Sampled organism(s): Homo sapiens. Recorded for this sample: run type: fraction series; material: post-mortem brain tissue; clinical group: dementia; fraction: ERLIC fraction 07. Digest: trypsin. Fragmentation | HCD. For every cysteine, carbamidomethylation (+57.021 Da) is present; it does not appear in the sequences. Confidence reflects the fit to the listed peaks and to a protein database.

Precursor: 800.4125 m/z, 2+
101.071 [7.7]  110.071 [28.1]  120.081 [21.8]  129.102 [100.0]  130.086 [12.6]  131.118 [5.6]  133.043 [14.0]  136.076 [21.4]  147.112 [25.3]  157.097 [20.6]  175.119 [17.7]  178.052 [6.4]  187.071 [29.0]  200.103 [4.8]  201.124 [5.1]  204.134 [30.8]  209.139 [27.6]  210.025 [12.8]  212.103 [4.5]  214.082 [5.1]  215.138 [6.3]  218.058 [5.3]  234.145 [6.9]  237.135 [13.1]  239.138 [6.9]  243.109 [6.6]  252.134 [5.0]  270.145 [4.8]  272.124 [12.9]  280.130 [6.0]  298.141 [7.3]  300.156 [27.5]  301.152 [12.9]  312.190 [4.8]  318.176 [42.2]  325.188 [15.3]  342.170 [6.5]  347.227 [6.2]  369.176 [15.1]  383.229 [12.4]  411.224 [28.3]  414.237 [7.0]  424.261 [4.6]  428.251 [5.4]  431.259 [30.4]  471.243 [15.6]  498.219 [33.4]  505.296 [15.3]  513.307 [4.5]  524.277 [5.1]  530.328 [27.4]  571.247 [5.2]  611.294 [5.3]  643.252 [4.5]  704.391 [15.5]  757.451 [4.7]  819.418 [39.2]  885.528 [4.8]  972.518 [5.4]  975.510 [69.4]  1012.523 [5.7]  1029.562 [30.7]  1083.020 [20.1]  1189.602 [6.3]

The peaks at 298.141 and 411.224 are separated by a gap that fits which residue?
The two peaks differ by 113.083; this matches leucine or isoleucine (L/I), residue mass 113.084.

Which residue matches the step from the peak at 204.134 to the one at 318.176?
The peaks are 114.042 apart, matching asparagine (N) with residue mass 114.043.

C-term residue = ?
K, lysine.

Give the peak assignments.
147.112 = y1 +K | 204.134 = y2 +G | 318.176 = y3 +N | 431.259 = y4 +L | 530.328 = y5 +V | 757.451 = y7 +NI | 885.528 = y8 +Q | 1029.562 = y10 +GS | 1189.602 = y11 +C | 298.141 = b3 +[-17.0265]-QSV | 411.224 = b4 +L | 571.247 = b5 +C | 129.102 = y1-H2O | 130.086 = y1-NH3 | 301.152 = y3-NH3 | 414.237 = y4-NH3 | 513.307 = y5-NH3 | 1012.523 = y10-NH3 | 280.130 = b3-H2O | 270.145 = a3 | 383.229 = a4 | 101.071 = imm. Q | 133.043 = imm. C(cam)

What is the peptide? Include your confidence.
#1 [-17.0265]-QSVLCGSQNIVLNGK [high]

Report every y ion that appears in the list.
y1, y2, y3, y4, y5, y7, y8, y10 and y11.

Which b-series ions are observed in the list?
b3, b4 and b5.